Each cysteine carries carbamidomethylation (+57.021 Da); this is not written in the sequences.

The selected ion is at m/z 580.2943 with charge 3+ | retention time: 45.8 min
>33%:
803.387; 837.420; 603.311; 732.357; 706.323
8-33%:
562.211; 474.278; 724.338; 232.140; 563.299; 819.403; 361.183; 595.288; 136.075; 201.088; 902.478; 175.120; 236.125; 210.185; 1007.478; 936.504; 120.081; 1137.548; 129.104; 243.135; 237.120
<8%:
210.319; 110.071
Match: ELEHSQLVAEELEGR (near certain)
Formula: C73H119N21O28
Calculated monoisotopic mass: 1737.8533 Da
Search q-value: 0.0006
Observed mass: 1737.861 Da
Order not fixed by the main ion series: E1-L2, E3-Q6, E11-L12
Identified fragments:
* 175.120 = y_1+
* 232.140 = y_2+
* 361.183 = y_3+
* 603.311 = y_5+
* 732.357 = y_6+
* 803.387 = y_7+
* 243.135 = b_2+
* 724.338 = b_6+
* 837.420 = b_7+
* 563.299 = y_10-H2O++
* 706.323 = b_6-H2O+
* 819.403 = b_7-H2O+
* 201.088 = internal AE
* 110.071 = immonium H

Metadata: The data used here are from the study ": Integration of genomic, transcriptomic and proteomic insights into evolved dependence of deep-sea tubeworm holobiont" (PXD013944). Conditions of this sample: organism: Paraescarpia echinospica with endosymbiont; material: trophosome; setting: deep-sea cold seep. Digest: trypsin. Tandem mass spectra were obtained on LTQ Orbitrap.